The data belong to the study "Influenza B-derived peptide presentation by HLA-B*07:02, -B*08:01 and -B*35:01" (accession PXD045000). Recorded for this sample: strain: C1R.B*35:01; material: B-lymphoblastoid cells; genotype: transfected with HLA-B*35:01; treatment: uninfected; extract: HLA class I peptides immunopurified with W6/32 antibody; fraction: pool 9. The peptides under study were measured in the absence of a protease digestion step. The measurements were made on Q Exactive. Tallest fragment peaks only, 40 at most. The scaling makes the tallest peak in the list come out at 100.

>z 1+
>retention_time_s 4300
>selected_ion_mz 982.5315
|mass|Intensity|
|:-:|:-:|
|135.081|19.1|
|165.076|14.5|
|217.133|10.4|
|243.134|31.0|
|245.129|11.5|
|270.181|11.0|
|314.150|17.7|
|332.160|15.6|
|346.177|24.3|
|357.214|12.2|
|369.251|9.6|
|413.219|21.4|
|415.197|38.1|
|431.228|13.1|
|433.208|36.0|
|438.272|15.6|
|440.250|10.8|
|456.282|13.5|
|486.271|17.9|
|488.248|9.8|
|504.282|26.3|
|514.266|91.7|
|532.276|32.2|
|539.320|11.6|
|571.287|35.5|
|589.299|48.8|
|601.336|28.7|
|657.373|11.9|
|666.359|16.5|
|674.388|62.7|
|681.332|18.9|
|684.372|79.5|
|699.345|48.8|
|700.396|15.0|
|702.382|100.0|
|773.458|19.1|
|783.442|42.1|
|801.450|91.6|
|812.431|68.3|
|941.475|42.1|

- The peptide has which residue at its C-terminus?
  That is tyrosine (Y).

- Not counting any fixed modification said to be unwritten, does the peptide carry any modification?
  No modification to report.

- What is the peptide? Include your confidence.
  TPFSVGLVY, high

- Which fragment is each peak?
  346.177 -> b3 +TPF, 433.208 -> b4 +S, 532.276 -> b5 +V, 589.299 -> b6 +G, 702.382 -> b7 +L, 801.450 -> b8 +V, 415.197 -> b4-H2O, 514.266 -> b5-H2O, 571.287 -> b6-H2O, 684.372 -> b7-H2O, 783.442 -> b8-H2O, 504.282 -> a5, 674.388 -> a7, 773.458 -> a8, 217.133 -> int(PF-CO), 245.129 -> int(PF), 270.181 -> int(VGL), 314.150 -> int(PFS-H2O), 332.160 -> int(PFS), 357.214 -> int(SVGL), 369.251 -> int(VGLV), 431.228 -> int(PFSV), 488.248 -> int(PFSVG), 601.336 -> int(PFSVGL)

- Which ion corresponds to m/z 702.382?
  The annotation at m/z 702.382 is b7, which stands for the first 7 residues (TPFSVGL), charge 1+.

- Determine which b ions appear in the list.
  b3, b4, b5, b6, b7 and b8.

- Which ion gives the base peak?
  m/z 702.382 = b7; the first 7 residues (TPFSVGL), charge 1+.